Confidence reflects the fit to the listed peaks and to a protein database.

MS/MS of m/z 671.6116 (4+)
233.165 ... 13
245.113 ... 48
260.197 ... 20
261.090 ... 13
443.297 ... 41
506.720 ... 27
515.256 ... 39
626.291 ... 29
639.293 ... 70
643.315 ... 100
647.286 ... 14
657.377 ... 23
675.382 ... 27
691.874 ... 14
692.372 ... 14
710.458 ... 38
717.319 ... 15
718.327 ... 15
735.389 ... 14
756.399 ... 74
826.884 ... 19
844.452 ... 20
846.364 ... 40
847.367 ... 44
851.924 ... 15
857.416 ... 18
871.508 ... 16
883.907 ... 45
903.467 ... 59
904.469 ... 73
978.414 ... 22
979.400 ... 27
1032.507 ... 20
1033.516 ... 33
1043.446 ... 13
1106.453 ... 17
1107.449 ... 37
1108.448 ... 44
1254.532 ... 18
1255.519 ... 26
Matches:
1. KPPAPPSPVQSQSPSTNWSPAVPAKK: 60%
Measured neutral mass: 2682.417 Da
Assignments:
443.297 → y4
710.458 → y7
675.382 → b7
657.377 → b7-H2O
871.508 → b9
692.372 → y13++ M+1
691.874 → y13++
735.389 → y14++
Likely interfering peptide: KPM[Oxidation]SQEEMEFIQRGGPE, 3+, precursor 670.31. Ions: y2 245.113, y5 515.256, y6 643.315, b6 717.319, y7 756.399, b7 846.364, y8 903.467, y9 1032.507, b9 1106.453

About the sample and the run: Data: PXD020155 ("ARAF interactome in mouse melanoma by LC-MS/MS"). This one is from Mus musculus. Conditions of this sample: strain: NRAS-mutated mouse melanoma cells; material: cultured melanoma cells; medium: HAM F-12 with 10% fetal bovine serum; extract: anti-ARAF immunoprecipitation, on-bead tryptic digest. Proteins were digested with trypsin. Run on Q Exactive HF-X, fragmented with HCD.